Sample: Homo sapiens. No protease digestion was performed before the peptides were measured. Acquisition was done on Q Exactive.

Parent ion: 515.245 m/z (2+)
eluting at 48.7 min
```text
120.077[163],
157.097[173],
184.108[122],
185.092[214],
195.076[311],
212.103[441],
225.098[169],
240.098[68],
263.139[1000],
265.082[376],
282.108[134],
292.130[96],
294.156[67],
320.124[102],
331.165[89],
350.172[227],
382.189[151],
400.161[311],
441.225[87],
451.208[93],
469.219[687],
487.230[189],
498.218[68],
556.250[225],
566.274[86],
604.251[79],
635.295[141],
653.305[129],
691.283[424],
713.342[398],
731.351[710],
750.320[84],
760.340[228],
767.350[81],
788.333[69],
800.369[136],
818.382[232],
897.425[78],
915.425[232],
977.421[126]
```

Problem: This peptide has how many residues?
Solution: It has 9 residues.

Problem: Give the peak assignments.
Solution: 157.10 -> int. PS-CO; 184.11 -> a2; 185.09 -> int. PS; 195.08 -> b2-NH3; 212.10 -> b2; 225.10 -> int. HS; 263.14 -> y2; 282.11 -> b3-NH3; 350.17 -> y3; 382.19 -> int. PFH; 469.22 -> y4-H2O; 487.23 -> y4; 566.27 -> int. PSPFH; 653.31 -> int. PSPFHS; 713.34 -> y6-H2O; 731.35 -> y6; 750.32 -> b7-NH3; 767.35 -> b7; 800.37 -> y7-H2O; 818.38 -> y7; 897.43 -> y8-H2O

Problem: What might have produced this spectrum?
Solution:
1. NPSPFHSPF (0.99)

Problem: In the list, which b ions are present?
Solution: b2 and b7.

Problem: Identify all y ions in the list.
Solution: y2, y3, y4, y6 and y7.